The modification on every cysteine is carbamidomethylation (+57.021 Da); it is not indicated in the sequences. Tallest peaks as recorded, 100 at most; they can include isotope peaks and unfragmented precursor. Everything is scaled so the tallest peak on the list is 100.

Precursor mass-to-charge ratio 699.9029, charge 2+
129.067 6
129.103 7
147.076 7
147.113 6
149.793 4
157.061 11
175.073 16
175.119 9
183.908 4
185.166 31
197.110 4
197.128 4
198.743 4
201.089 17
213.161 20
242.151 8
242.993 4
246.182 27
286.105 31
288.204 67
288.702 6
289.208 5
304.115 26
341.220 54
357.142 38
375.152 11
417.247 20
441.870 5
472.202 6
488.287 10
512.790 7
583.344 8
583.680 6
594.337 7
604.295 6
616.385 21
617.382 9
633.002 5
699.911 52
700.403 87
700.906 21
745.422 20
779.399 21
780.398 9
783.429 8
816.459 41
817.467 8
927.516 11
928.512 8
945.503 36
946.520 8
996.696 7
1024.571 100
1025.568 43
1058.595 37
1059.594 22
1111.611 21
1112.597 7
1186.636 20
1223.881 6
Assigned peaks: 175.119 is y1, 185.166 is a2, 201.089 is internal EA, 213.161 is b2, 242.151 is internal LQ, 288.204 is y2, 289.208 is y2 M+1, 341.220 is b3, 417.247 is y3, 488.287 is y4, 583.344 is b5, 616.385 is y5, 745.422 is y6, 783.429 is b7, 816.459 is y7, 817.467 is y7 M+1, 945.503 is y8, 1058.595 is y9, 1059.594 is y9 M+1, 1111.611 is b10, 1186.636 is y10
Best candidate: VLQIEAEKAELR (99%)
Calculated monoisotopic mass: 1397.7878 Da; Precursor mass error: +2.4 ppm; From protein: NADH dehydrogenase [ubiquinone] 1 beta subcomplex subunit 5, mitochondrial (NDUFB5, O43674); Residues: 139-150; Order not shown by the fragments: V1-L2

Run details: The specimen is from Homo sapiens. Ions fragmented via HCD.